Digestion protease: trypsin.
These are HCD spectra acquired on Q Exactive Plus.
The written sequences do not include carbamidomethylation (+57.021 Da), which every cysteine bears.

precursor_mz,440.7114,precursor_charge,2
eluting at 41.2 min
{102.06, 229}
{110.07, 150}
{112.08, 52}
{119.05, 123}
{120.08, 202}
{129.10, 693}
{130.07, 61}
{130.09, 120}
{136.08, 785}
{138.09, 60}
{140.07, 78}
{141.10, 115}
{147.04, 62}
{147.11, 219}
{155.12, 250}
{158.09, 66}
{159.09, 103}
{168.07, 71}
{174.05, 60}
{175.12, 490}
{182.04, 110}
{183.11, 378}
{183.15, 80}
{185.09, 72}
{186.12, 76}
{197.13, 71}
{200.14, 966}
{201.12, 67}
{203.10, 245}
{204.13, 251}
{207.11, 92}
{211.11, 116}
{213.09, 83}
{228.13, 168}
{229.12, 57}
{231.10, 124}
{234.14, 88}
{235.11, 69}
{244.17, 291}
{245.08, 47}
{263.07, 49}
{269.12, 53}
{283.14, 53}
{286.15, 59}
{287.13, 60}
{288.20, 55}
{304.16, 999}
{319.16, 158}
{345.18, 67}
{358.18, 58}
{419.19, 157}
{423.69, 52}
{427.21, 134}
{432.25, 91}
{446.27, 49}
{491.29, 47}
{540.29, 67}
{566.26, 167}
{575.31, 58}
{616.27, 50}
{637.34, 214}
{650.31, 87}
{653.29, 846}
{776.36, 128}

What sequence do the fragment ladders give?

Precursor record: m/z 440.7114 | charge 2+ | neutral mass 879.408 Da.

y-ion ladder, read starting at the C-terminus, from H2O plus a proton (19.018):
y1 175.12: +156.10 = R
y2 304.16: +129.04 = E
y3 419.19: +115.03 = D
y4 566.26: +147.07 = F
y5 653.29: +87.03 = S
Whole peptide (MH+) minus the last y ion: 227.13 = possibly A + R, or L/I + N, or Q + V (order not shown)

What the steps support is [gap 227.13]SFDER; they leave the rest open.

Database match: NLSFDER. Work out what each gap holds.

227.13: NL, 227.127 by calculation
Its calculated mass is 879.409 Da, and the precursor gives 879.408.

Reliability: 99%
Peak labels:
175.12,y1+
304.16,y2+
419.19,y3+
566.26,y4+
653.29,y5+
228.13,b2+
158.09,y1-NH3+
286.15,y2-H2O+
287.13,y2-NH3+
211.11,b2-NH3+
200.14,a2+
102.06,imm(E)
120.08,imm(F)